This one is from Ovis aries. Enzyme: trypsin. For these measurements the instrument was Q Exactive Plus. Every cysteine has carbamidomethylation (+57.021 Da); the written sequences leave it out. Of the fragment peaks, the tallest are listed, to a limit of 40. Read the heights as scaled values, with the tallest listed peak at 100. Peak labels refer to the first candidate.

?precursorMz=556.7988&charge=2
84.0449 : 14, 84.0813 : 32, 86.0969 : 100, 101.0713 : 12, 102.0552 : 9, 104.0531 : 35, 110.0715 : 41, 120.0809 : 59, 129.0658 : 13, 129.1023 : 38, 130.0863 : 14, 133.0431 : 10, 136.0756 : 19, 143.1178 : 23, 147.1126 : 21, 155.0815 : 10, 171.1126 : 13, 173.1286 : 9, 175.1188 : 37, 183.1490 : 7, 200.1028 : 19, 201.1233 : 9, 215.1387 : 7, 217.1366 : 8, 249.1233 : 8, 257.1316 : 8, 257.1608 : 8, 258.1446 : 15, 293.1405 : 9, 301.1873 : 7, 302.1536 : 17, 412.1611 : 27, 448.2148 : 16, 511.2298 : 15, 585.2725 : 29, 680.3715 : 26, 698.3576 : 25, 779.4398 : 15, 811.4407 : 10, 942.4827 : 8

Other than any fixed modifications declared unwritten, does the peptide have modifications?
No, nothing to report.

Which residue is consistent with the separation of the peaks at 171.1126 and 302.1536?
Subtraction gives 131.0410, which matches the residue mass of methionine (M) (131.0405).

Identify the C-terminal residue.
R (arginine).

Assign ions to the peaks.
86.0969 -> Imm-L/I; 104.0531 -> Imm-M; 110.0715 -> Imm-H; 143.1178 -> a2; 171.1126 -> b2; 175.1188 -> y1; 293.1405 -> y5++; 302.1536 -> b3; 448.2148 -> y4; 585.2725 -> y5; 698.3576 -> y6; 811.4407 -> y7; 942.4827 -> y8

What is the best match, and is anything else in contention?
GIMLLHASDR
Confidence: high
Other candidates: none found

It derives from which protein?
Actin related protein T3 (ACTRT3, A0AC11DUM1), residues 213 to 222 (shared; other genes: 1).

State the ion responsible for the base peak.
m/z 86.0969, ion Imm-L/I, the immonium ion of leucine or isoleucine.